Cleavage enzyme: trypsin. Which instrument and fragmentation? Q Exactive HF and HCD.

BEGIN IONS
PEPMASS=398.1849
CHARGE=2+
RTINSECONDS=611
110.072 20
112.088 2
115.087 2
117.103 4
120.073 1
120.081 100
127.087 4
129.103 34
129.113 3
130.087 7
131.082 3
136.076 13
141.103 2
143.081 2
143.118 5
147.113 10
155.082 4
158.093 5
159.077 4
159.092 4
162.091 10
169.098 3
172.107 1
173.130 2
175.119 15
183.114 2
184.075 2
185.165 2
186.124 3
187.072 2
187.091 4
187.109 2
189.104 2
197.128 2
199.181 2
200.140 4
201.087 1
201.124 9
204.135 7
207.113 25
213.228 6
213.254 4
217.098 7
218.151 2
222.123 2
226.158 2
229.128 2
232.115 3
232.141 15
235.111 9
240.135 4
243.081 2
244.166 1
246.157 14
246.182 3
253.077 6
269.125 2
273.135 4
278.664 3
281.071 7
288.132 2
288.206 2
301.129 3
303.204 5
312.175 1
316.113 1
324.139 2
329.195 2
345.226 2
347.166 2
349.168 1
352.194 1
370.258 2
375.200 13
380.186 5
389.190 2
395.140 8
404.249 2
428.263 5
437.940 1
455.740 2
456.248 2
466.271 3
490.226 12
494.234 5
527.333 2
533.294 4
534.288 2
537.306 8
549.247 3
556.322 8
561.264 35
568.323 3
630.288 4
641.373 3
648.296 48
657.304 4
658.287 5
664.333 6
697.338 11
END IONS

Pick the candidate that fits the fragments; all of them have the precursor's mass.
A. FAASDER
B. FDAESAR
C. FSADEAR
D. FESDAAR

FSADEAR, candidate C.

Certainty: very strong
Fragment annotation:
- 120.081: immonium F
- 648.296: y6
- 561.264: y5
- 207.113: a2
- 175.119: y1
- 246.157: y2
- 375.200: y3
- 490.226: y4
- 235.111: b2
- 217.098: b2-H2O
- 158.093: y1-NH3
- 630.288: y6-H2O
- 159.077: internal SA
- 131.082: internal SA-CO
- 129.113: immonium R
- 187.072: internal AD
- 229.128: y2-NH3
- 288.132: b3-H2O
- 112.088: immonium R-NH3
- 316.113: internal ADE
- 201.087: internal EA